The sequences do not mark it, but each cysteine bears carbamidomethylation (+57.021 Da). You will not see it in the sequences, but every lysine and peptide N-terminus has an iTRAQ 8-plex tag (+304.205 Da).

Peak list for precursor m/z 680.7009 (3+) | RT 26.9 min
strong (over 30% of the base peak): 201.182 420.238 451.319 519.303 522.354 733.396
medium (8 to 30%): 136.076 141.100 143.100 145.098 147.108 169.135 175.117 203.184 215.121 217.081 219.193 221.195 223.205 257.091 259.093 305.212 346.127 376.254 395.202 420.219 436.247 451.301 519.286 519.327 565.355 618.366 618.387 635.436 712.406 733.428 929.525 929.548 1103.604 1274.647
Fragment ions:
217.081,internal-TD
305.212,cleaved tag
420.238,b1
451.319,y1
519.303,b2
522.354,y2
618.366,b3
635.436,y3
733.396,b4
929.525,b6
1274.647,b9
Match: DVVDPVTDEMLAK
Estimated confidence: secure
Modifications: only the fixed ones | Precursor mass error: -12.8 ppm | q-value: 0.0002 | Neutral mass: 2039.081 Da | Residues whose order the peaks leave open: P5-V6, T7-E9

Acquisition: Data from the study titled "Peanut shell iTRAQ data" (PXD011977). Sample origin: Arachis hypogaea. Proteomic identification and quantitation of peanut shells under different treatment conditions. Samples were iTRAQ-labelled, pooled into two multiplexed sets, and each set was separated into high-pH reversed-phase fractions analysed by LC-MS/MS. Sample details: run type: fraction series; material: shell; extract: high-pH reversed-phase peptide fraction; itraq channels: mixed treatment conditions. Peptides were produced with trypsin as the protease. For these measurements the instrument was TripleTOF 5600.